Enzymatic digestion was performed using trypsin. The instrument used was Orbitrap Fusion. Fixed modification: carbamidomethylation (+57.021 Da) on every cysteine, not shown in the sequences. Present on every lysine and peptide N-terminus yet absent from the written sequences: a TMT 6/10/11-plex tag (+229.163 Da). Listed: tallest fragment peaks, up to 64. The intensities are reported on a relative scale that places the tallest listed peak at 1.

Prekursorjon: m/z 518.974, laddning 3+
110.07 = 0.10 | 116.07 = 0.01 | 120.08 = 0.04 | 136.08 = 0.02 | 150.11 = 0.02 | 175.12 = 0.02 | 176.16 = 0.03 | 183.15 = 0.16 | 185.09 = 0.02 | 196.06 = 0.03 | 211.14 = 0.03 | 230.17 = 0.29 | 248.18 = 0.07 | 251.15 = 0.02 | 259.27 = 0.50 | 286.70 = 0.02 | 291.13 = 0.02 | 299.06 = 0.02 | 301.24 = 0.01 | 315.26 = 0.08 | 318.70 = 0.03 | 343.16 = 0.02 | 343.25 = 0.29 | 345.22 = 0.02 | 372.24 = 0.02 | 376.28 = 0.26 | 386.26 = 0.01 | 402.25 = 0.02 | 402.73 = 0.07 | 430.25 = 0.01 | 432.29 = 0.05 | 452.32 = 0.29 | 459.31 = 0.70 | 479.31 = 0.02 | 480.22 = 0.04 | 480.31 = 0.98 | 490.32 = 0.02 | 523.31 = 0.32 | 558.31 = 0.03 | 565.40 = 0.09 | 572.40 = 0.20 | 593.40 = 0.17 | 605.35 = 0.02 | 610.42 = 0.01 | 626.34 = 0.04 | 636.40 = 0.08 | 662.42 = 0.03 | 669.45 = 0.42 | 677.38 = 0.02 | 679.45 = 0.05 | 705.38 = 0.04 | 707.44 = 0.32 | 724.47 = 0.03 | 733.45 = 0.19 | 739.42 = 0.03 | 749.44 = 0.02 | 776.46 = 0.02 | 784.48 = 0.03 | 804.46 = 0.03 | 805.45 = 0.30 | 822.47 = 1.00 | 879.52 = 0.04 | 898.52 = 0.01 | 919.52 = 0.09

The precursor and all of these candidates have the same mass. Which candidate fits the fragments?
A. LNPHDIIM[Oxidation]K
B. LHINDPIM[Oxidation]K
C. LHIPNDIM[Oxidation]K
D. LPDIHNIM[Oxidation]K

Select B (LHINDPIM[Oxidation]K). b and y ions matched in the spectrum: 6 for A, 11 for B, 8 for C and 7 for D.

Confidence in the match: 99%
Peak annotations:
- b5, 822.47
- b2, 480.31
- y2-CH4SO, 459.31
- y4-CH4SO, 669.45
- b4, 707.44
- y2, 523.31
- b5-NH3, 805.45
- cleaved tag, 230.17
- b1, 343.25
- a2, 452.32
- y1, 376.28
- y3-CH4SO, 572.40
- y4, 733.45
- b3, 593.40
- int. PI-CO, 183.15
- imm(H), 110.07
- a3, 565.40
- b6, 919.52
- a1, 315.26
- y3, 636.40
- b5-H2O++, 402.73
- a4, 679.45
- int. HIND, 480.22
- y5-CH4SO, 784.48
- b5-H2O, 804.46
- int. PI, 211.14
- y3++, 318.70
- int. IND, 343.16
- b4-H2O++, 345.22
- int. HI, 251.15
- y3-CH4SO++, 286.70
- y6-CH4SO, 898.52